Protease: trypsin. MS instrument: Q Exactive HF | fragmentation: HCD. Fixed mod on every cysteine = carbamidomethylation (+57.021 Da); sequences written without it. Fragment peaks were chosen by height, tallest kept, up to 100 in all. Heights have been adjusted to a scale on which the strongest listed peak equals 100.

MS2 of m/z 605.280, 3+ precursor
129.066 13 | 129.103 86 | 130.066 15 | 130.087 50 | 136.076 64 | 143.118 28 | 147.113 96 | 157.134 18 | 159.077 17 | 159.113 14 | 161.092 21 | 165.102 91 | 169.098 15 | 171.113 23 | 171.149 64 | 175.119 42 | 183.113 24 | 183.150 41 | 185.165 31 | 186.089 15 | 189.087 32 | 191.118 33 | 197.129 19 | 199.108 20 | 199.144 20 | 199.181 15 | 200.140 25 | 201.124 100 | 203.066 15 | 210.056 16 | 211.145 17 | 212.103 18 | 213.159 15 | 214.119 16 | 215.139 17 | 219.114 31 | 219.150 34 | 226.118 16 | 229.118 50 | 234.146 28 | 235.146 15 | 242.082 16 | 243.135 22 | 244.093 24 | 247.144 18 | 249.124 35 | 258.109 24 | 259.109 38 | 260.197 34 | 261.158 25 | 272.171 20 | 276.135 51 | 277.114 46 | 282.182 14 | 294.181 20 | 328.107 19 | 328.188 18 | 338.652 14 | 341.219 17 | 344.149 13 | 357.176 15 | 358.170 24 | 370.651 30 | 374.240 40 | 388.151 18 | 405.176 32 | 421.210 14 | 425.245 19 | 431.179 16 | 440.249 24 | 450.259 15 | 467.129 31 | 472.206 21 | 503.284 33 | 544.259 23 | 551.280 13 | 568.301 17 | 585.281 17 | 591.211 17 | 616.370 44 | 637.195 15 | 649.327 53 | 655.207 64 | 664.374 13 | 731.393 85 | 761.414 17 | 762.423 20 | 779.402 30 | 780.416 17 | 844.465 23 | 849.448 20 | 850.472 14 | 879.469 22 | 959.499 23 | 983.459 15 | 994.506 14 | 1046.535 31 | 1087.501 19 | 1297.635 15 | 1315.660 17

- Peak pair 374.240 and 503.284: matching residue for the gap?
  The difference is 129.044, which corresponds to glutamate (E), residue mass 129.043.

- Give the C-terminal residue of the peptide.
  The residue is lysine (K).

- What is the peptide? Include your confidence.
  TSM(ox)GM(ox)DISDLDLENIK, near certain

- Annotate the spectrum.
  129.103 = y1-H2O; 130.087 = y1-NH3; 147.113 = y1; 161.092 = a2; 189.087 = b2; 260.197 = y2; 357.176 = int(LEN); 374.240 = y3; 431.179 = int(DISD); 467.129 = int(M(ox)GM(ox)D); 472.206 = int(DLEN); 503.284 = y4; 591.211 = b6-CH4SO; 616.370 = y5; 637.195 = b6-H2O; 655.207 = b6; 731.393 = y6; 959.499 = y8; 1046.535 = y9